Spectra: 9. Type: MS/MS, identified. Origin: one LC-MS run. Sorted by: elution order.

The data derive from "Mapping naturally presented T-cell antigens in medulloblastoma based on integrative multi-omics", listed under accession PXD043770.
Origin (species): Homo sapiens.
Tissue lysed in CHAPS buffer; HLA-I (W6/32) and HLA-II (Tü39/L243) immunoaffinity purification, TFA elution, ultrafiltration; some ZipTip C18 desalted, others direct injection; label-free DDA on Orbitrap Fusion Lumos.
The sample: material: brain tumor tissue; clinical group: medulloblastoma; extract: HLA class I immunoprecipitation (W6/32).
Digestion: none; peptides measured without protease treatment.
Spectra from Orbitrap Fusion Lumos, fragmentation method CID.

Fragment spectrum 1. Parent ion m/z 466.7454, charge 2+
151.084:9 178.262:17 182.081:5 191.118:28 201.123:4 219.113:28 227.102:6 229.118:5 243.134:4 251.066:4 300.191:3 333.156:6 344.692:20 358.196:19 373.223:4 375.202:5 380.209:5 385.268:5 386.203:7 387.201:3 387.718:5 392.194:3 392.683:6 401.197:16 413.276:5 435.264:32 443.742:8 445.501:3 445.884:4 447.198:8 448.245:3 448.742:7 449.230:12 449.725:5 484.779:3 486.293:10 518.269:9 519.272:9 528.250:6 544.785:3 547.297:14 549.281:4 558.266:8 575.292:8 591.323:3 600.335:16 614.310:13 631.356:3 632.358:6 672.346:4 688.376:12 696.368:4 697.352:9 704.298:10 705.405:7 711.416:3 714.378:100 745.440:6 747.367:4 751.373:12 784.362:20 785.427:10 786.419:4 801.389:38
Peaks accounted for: {"191.118": "a2", "219.113": "b2", "227.102": "internal-PE", "243.134": "y2-H2O", "333.156": "b3", "358.196": "y3", "392.194": "b7-H2O 2+", "392.683": "b7-NH3 2+", "401.197": "b7 2+", "447.198": "b4", "486.293": "y4", "547.297": "a5", "558.266": "b5-NH3", "575.292": "b5", "600.335": "y5", "672.346": "b6", "696.368": "y6-H2O", "697.352": "y6-NH3", "714.378": "y6", "784.362": "b7-NH3", "801.389": "b7"}
Peptide call: FANNKPEI
How sure: secure
Modified residues: none
Precursor error: -0.1 ppm
Protein: Dystrophin (DMD, P11532)
Taxon: Homo sapiens
Residues the ladder does not order: F1-A2

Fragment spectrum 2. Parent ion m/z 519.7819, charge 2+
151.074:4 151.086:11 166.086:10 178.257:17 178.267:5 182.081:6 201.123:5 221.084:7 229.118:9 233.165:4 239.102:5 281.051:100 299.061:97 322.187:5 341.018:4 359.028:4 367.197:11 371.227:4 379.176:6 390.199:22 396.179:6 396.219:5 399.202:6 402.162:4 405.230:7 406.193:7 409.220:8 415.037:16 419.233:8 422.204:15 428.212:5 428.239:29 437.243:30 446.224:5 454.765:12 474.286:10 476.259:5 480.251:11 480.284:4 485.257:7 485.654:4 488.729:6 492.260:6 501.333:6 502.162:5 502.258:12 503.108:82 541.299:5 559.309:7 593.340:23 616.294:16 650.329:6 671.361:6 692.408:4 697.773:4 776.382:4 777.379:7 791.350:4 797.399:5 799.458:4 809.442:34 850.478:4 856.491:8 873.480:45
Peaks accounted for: {"166.086": "y1", "322.187": "y2", "371.227": "internal-ASVL", "409.220": "y3", "428.212": "b5-H2O", "428.239": "b9-H2O 2+", "437.243": "b9 2+", "446.224": "b5", "480.251": "y4", "541.299": "b6-H2O", "559.309": "b6", "593.340": "y5", "692.408": "y6", "850.478": "y8", "873.480": "b9"}
Peptide call: TSASVLASRF
How sure: secure
Modified residues: none
Precursor error: -1.3 ppm
Protein: Protein disulfide-isomerase A4 (PDIA4, P13667)
Taxon: Homo sapiens
Residues the ladder does not order: T1-S2, A3-S4

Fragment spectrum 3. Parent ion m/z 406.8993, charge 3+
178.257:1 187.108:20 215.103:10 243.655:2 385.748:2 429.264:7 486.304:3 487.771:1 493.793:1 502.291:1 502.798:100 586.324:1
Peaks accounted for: {"187.108": "a2", "215.103": "b2", "243.655": "y4 2+", "385.748": "y7 2+", "429.264": "y8 2+", "486.304": "y4", "493.793": "y9-H2O 2+", "502.798": "y9 2+"}
Peptide call: DVFSGVKPLTR
How sure: probable
Modified residues: none
Precursor error: -0.6 ppm
Protein: WASH complex subunit 5 (WASHC5, Q12768)
Taxon: Homo sapiens
Residues the ladder does not order: D1-V2, G5-K7, P8-R11

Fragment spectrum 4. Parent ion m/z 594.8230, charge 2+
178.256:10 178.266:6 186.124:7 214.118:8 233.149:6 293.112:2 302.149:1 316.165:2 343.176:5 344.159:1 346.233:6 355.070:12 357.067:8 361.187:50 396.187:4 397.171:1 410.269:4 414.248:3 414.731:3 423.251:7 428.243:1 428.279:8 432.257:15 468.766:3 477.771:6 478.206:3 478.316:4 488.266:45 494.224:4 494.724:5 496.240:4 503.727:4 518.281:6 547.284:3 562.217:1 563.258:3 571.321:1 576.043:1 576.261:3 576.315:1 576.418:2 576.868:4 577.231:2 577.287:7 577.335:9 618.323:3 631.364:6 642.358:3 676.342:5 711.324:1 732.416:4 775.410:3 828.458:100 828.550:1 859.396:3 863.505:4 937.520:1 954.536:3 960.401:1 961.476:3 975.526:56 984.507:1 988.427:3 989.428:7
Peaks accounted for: {"186.124": "a2", "214.118": "b2", "343.176": "b3-H2O", "344.159": "b3-NH3", "361.187": "b3", "414.248": "y4-H2O", "414.731": "y8 2+", "432.257": "y4", "488.266": "y9 2+", "547.284": "y5", "571.321": "b5", "618.323": "y6", "642.358": "b6", "828.458": "y8", "975.526": "y9"}
Peptide call: NVFPLADGTVR
How sure: secure
Modified residues: none
Precursor error: +1.3 ppm
Protein: C-Jun-amino-terminal kinase-interacting protein 3 (MAPK8IP3, Q9UPT6)
Taxon: Homo sapiens
Residues the ladder does not order: N1-V2, P4-L5, G8-R11

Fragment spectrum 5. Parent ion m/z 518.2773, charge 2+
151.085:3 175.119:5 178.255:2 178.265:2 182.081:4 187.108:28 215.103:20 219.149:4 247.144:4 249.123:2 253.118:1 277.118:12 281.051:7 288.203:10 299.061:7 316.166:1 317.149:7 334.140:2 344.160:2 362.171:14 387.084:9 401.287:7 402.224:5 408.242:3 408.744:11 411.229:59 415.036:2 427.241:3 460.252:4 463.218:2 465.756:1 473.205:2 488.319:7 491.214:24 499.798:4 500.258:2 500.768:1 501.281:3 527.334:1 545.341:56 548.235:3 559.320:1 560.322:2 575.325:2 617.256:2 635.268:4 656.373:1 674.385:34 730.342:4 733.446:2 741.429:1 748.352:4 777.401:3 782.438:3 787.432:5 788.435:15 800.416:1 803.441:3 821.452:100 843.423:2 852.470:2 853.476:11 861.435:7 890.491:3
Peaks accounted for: {"175.119": "y1", "187.108": "a2", "215.103": "b2", "219.149": "internal-VF-CO", "247.144": "internal-VF", "249.123": "internal-FE-CO", "277.118": "internal-FE", "288.203": "y2", "334.140": "internal-FEG", "344.160": "b3-H2O", "362.171": "b3", "401.287": "y3", "402.224": "y7-H2O 2+", "411.229": "y7 2+", "463.218": "a4", "473.205": "b4-H2O", "488.319": "y4", "491.214": "b4", "527.334": "y5-H2O", "545.341": "y5", "548.235": "b5", "617.256": "b6-H2O", "635.268": "b6", "656.373": "y6-H2O", "674.385": "y6", "730.342": "b7-H2O", "748.352": "b7", "803.441": "y7-H2O", "821.452": "y7", "843.423": "b8-H2O", "861.435": "b8"}
Peptide call: DVFEGSIIR
How sure: secure
Modified residues: none
Precursor error: +0.4 ppm
Protein: Exosome RNA helicase MTR4 (MTREX, P42285)
Taxon: Homo sapiens
Residues the ladder does not order: D1-V2

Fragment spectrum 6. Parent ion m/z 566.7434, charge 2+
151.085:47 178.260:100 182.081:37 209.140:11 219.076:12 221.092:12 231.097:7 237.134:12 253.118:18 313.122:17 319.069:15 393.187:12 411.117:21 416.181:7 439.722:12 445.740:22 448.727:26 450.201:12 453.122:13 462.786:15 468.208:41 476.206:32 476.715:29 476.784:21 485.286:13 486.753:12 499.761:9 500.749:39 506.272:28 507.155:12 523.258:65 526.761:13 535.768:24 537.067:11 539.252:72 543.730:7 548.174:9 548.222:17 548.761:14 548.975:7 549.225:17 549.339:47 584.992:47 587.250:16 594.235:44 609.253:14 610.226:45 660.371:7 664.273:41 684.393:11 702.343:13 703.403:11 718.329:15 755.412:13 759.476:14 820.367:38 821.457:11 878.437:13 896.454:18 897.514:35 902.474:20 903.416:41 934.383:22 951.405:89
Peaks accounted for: {"182.081": "y1", "313.122": "y2", "523.258": "y4", "610.226": "b5", "820.367": "b7", "934.383": "b8-NH3", "951.405": "b8"}
Peptide call: NYGM(+15.99)QPLMY
How sure: probable
Modified residues: oxidation on M4
Precursor error: -0.6 ppm
Protein: Cytosolic carboxypeptidase 1 (AGTPBP1, Q9UPW5)
Taxon: Homo sapiens
Residues the ladder does not order: N1-Q5, P6-L7

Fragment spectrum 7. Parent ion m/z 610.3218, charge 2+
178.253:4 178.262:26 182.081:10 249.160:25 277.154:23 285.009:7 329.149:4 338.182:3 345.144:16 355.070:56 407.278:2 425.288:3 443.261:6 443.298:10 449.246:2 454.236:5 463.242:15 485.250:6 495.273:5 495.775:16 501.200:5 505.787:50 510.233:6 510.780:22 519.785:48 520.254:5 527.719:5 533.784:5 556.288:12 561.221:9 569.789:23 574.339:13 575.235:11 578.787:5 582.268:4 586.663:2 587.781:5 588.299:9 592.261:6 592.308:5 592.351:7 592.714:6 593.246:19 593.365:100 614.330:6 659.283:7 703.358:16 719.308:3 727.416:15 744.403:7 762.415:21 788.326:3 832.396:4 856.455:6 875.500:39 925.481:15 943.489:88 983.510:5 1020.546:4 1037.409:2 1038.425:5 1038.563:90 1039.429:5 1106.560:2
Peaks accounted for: {"182.081": "y1", "249.160": "a2", "277.154": "b2", "345.144": "y2", "463.242": "y7-H2O 2+", "510.780": "b8-H2O 2+", "519.785": "b8 2+", "588.299": "b5-H2O", "614.330": "y4", "727.416": "y5", "744.403": "b6-H2O", "762.415": "b6", "856.455": "y6", "875.500": "b7", "925.481": "y7-H2O", "943.489": "y7", "1020.546": "b8-H2O", "1038.563": "b8", "1106.560": "y8"}
Peptide call: LYSELRLYY
How sure: secure
Modified residues: none
Precursor error: +0.5 ppm
Protein: Glypican-1 (GPC1, P35052)
Taxon: Homo sapiens
Residues the ladder does not order: none
Probably mixed in: QM(+15.99)LEFAFRY (2+, m/z 610.79): y2 338.182, y3 485.250, y4 556.288, y5 703.358, y6 832.396

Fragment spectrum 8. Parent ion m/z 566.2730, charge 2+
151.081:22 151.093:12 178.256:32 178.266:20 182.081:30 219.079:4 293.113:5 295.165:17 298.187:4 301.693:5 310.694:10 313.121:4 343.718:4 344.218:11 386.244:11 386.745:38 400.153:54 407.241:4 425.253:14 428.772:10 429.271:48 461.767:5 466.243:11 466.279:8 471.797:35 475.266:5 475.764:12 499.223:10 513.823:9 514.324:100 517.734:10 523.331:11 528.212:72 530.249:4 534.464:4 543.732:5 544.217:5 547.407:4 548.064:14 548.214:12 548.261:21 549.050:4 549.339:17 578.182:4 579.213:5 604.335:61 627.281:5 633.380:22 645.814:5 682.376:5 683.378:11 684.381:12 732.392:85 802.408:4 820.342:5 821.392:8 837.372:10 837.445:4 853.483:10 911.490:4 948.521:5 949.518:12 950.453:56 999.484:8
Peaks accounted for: {"182.081": "y1", "313.121": "y2", "400.153": "y3", "528.212": "y4", "604.335": "b5", "627.281": "y5", "732.392": "b6", "837.372": "y7-H2O"}
Peptide call: IYIDVQSMY
How sure: secure
Modified residues: none
Precursor error: -0.3 ppm
Protein: Leukemia inhibitory factor receptor (LIFR, P42702)
Taxon: Homo sapiens
Residues the ladder does not order: I1-D4

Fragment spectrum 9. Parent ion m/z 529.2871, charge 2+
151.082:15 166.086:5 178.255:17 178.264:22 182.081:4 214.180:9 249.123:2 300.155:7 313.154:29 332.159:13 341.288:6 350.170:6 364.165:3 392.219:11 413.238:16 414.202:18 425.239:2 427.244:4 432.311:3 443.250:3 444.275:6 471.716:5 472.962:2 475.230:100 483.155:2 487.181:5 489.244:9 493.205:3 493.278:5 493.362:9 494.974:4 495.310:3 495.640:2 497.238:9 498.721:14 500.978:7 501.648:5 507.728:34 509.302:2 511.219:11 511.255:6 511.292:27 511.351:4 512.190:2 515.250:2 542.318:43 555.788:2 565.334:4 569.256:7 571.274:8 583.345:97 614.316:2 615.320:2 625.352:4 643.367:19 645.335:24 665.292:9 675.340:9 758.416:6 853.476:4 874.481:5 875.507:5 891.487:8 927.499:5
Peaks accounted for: {"300.155": "b3", "413.238": "b4", "475.230": "y4", "565.334": "b6-H2O", "583.345": "b6", "645.335": "y6", "758.416": "y7", "853.476": "b9"}
Peptide call: GEIIGLGNVW
How sure: probable
Modified residues: none
Precursor error: -0.7 ppm
Residues the ladder does not order: G1-I3, G5-L6, G7-V9
Probably mixed in: IETVVTTFF (2+, m/z 528.78): y1 166.086, y2 313.154, y3 414.202, b4 443.250, y4 515.250, b5 542.318, y5 614.316, b6 643.367, b8 891.487